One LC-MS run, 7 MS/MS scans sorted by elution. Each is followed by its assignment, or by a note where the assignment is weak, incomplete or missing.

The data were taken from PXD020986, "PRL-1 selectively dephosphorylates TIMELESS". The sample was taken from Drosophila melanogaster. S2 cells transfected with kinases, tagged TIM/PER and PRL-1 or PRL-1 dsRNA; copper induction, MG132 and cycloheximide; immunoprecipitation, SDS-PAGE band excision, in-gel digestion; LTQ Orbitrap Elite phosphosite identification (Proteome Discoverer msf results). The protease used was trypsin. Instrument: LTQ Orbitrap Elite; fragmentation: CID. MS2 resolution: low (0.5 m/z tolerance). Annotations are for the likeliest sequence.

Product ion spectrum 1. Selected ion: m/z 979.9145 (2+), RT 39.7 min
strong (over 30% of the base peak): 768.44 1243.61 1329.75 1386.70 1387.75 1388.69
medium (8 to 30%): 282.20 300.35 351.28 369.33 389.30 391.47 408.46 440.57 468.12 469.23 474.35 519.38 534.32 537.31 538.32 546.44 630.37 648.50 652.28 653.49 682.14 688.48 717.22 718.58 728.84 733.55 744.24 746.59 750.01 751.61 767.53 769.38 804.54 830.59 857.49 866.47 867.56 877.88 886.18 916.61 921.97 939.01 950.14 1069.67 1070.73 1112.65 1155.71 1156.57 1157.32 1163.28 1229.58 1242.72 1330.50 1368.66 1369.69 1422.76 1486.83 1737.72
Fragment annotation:
| m/z | ion |
|---|---|
| 351.28 | y3 |
| 408.46 | y4 |
| 537.31 | y5 |
| 652.28 | y6 |
| 767.53 | y7 |
| 866.47 | y8 |
| 1155.71 | y11 |
| 1242.72 | y12 |
| 1329.75 | y13 |
| 1386.70 | y14 |
| 830.59 | y16++ |
| 300.35 | b3 |
| 630.37 | b6 |
| 717.22 | b7 |
| 804.54 | b8 |
| 1422.76 | b14 |
| 519.38 | y5-H2O |
| 1368.66 | y14-H2O |
| 282.20 | b3-H2O |
| 1737.72 | b17-H2O |
| 1156.57 | y11 M+1 |
| 1369.69 | y14-H2O M+1 |
| 1387.75 | y14 M+1 |
Peptide call: PSDC[Carbamidomethyl]IGSSSTTVDDEGFGK
Reliability: 99%
Monoisotopic mass: 1957.8211 Da | Precursor mass error: -3.4 ppm | Specificity: one end was not made by the enzyme

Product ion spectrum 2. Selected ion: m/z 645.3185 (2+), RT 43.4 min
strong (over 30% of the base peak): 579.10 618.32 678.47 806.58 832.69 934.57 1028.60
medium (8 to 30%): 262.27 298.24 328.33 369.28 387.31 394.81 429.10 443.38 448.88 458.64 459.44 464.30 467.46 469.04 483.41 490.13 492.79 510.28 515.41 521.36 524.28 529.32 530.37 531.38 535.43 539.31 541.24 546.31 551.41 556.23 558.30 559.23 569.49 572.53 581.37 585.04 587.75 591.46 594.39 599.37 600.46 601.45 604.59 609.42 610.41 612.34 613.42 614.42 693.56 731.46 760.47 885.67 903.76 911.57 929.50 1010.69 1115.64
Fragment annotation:
| m/z | ion |
|---|---|
| 262.27 | y2 |
| 618.32 | y5 |
| 731.46 | y6 |
| 832.69 | y7 |
| 903.76 | y8 |
| 387.31 | b4 |
| 559.23 | b6 |
| 929.50 | b9 |
| 1028.60 | b10 |
| 1115.64 | b11 |
| 298.24 | b3-H2O |
| 369.28 | b4-H2O |
| 541.24 | b6-H2O |
| 911.57 | b9-H2O |
Peptide call: [Formyl]-EGTAATLQEVSR
Reliability: 75%
Other candidates: EGT[Formyl]AATLQEVSR [15%]
Same sequence; the site is what is uncertain.

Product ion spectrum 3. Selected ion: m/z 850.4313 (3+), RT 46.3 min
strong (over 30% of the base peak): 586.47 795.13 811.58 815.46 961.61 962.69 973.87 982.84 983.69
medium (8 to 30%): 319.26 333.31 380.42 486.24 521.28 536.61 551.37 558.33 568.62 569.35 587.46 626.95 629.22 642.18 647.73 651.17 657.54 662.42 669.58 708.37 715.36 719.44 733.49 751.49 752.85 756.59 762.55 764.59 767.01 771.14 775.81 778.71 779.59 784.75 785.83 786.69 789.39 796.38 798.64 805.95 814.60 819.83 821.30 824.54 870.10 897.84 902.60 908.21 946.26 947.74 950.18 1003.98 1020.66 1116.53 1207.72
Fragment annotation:
| m/z | ion |
|---|---|
| 319.26 | y3 |
| 586.47 | y6 |
| 657.54 | y7 |
| 811.58 | y9 |
| 1207.72 | y14 |
| 795.13 | y18++ |
| 961.61 | b11 |
| 784.75 | b18++ |
| 870.10 | b20++ |
| 982.84 | b23++ |
| 1116.53 | b26++ |
| 973.87 | b23-H2O++ |
| 587.46 | y6 M+1 |
Peptide call: GSPGLHGQAGVPGVQGPAGNPGAPGIN[Deamidated]GK
Reliability: 75%

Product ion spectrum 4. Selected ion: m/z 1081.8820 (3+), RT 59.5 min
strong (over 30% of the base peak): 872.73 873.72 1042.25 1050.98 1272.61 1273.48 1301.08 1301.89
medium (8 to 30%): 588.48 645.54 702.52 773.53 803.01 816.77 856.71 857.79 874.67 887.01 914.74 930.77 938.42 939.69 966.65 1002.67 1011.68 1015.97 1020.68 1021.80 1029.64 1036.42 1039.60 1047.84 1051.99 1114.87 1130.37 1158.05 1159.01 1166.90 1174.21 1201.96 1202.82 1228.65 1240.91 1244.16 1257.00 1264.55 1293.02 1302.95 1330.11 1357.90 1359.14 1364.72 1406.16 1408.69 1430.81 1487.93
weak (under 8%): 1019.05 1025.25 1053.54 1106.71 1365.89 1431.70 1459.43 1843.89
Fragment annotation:
| m/z | ion |
|---|---|
| 872.73 | y8 |
| 1301.89 | y11 |
| 1430.81 | y12 |
| 938.42 | y16++ |
| 966.65 | y17++ |
| 1114.87 | y20++ |
| 1158.05 | y21++ |
| 1201.96 | y22++ |
| 1301.08 | y24++ |
| 1357.90 | y25++ |
| 1408.69 | y26++ |
| 1020.68 | b20++ |
| 1011.68 | b20-H2O++ |
| 1302.95 | y11 M+1 |
| 1431.70 | y12 M+1 |
Peptide call: VNNTTNPTSSAPQGC[Carbamidomethyl]LGNEPFK[Carbamidomethyl]PPPPLPVR
Reliability: 35%

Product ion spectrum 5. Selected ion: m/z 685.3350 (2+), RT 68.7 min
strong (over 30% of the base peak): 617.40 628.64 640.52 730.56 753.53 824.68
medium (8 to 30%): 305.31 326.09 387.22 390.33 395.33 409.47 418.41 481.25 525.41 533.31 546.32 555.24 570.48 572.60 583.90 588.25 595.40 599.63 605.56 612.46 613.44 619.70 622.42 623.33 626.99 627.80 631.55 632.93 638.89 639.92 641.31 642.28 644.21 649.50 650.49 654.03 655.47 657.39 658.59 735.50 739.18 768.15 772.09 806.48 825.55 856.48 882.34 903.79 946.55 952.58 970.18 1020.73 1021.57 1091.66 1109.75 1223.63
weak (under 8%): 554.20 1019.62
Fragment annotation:
| m/z | ion |
|---|---|
| 525.41 | y4 |
| 640.52 | y5 |
| 753.53 | y6 |
| 824.68 | y7 |
| 952.58 | y8 |
| 305.31 | b2 |
| 418.41 | b3 |
| 546.32 | b4 |
| 617.40 | b5 |
| 730.56 | b6 |
| 946.55 | b8 |
| 1109.75 | b9 |
| 1223.63 | b10 |
| 622.42 | y5-H2O |
| 735.50 | y6-H2O |
| 1091.66 | b9-H2O |
| 390.33 | a3 |
| 825.55 | y7 M+1 |
Peptide call: [Formyl]-EFLQAIDTYNK
Reliability: 90%
Monoisotopic mass: 1368.6561 Da | Precursor mass error: -0.5 ppm

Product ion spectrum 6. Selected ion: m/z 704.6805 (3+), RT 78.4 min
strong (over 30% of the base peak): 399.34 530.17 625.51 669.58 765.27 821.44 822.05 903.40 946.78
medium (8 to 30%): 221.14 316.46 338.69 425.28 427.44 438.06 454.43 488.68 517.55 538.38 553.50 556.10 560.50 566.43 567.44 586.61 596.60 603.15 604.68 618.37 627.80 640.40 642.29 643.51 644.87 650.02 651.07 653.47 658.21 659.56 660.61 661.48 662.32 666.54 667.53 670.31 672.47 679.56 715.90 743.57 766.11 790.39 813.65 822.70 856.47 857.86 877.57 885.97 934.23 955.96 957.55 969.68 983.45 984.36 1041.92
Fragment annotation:
| m/z | ion |
|---|---|
| 530.17 | y9++ |
| 586.61 | y10++ |
| 651.07 | y11++ |
| 765.27 | y13++ |
| 821.44 | y14++ |
| 903.40 | y15++ |
| 946.78 | y16++ |
| 221.14 | b2 |
| 669.58 | b11++ |
| 790.39 | b13++ |
| 983.45 | b17++ |
| 596.60 | b10++ or y15-H2O+++ |
Peptide call: GYSYLVEELHM[Oxidation]QLLSN[Deamidated]AK
Reliability: 80%
Other candidates: GYSYLVEELHM[Oxidation]Q[Deamidated]LLSNAK [10%]
Same sequence; the site is what is uncertain.

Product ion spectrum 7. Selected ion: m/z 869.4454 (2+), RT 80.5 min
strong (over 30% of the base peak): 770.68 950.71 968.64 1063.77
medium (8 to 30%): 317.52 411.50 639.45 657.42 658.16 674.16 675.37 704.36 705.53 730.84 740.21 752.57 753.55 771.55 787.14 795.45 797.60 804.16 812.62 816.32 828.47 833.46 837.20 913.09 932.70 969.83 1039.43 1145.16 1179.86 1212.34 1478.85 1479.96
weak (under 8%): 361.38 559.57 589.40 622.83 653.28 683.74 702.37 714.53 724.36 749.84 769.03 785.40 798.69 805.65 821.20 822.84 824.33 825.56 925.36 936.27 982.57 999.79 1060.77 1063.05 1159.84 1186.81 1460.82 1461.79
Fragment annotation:
| m/z | ion |
|---|---|
| 559.57 | y4 |
| 770.68 | y6 |
| 1063.77 | y9 |
| 675.37 | b6 |
| 968.64 | b9 |
| 1478.85 | b13 |
| 752.57 | y6-H2O |
| 753.55 | y6-NH3 |
| 657.42 | b6-H2O |
| 950.71 | b9-H2O |
| 1460.82 | b13-H2O |
| 771.55 | y6 M+1 |
| 969.83 | b9 M+1 |
| 1479.96 | b13 M+1 |
Peptide call: YTPDPTPPVPNWLQL
Reliability: 85%
Monoisotopic mass: 1736.8774 Da | Precursor mass error: -0.6 ppm | Specificity: one end was not made by the enzyme